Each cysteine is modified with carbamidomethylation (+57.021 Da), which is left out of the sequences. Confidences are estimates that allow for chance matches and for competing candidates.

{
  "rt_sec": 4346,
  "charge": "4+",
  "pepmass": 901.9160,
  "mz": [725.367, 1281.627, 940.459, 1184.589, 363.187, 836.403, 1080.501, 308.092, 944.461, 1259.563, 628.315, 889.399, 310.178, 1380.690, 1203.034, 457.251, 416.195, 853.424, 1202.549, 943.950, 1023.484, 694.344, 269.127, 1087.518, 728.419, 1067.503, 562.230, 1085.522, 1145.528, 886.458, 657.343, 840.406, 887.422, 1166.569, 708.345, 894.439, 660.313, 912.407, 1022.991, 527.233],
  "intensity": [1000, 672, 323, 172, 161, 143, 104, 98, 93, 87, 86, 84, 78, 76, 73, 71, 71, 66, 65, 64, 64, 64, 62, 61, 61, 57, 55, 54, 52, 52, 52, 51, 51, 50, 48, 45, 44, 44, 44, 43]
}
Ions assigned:
- 269.127: int PGN
- 310.178: y2
- 363.187: y6^2+
- 416.195: int PGNF
- 457.251: y3
- 628.315: y5
- 657.343: b5
- 708.345: y6-17
- 725.367: y6
- 836.403: y7-17
- 853.424: y7
- 886.458: b7
- 940.459: y8
- 943.950: b16^2+
- 1022.991: b18^2+
- 1023.484: b18^2+ isotope
- 1080.501: b19^2+
- 1087.518: y9
- 1202.549: b21^2+
- 1259.563: b22^2+
What it could be:
#1 YKEHVTQASGDVDRWNSADEDNFSQPGNFYK, highly likely, 90%
Mods: none
Formula: C157H222N44O55
Intensity explained: 58%
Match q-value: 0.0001
Organism: Ixodes scapularis
Stretches of unproven order: Y1-V5, T6-Q7, A8-N16, S17-A18, E20-D21, G27-N28, Y30-K31

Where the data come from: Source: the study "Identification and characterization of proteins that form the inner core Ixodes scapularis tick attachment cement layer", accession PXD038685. Species in the dataset: Ixodes scapularis and Oryctolagus cuniculus. Recorded for this sample: extract: urea protein extract, trypsin digest. Digested with trypsin. Spectrometer: Q Exactive HF.